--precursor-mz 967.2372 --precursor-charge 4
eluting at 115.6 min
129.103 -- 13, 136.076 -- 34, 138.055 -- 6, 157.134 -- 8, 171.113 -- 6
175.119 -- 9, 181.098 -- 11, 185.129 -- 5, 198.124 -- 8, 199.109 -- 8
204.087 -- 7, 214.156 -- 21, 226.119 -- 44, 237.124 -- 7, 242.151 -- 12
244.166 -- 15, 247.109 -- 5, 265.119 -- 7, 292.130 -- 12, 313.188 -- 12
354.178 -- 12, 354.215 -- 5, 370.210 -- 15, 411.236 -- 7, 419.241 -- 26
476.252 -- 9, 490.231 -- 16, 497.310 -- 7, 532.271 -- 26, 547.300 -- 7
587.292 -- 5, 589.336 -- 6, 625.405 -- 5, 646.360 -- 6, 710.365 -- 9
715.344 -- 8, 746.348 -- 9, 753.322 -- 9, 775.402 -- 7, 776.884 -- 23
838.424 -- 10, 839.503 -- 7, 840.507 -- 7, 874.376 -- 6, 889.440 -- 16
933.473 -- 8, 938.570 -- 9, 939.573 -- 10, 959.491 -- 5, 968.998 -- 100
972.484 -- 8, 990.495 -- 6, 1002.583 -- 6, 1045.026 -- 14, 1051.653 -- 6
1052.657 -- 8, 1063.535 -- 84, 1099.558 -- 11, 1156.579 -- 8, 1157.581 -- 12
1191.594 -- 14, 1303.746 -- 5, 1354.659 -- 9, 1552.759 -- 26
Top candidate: no confident match
Precursor neutral mass: 3864.920 Da

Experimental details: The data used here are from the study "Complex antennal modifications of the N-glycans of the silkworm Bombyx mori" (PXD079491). The sample originates from Bombyx mori. Recorded for this sample: extract: HILIC glycopeptide enrichment, trypsin in-solution digest. The proteins were cleaved with trypsin. Data were collected with HCD fragmentation on Q Exactive HF.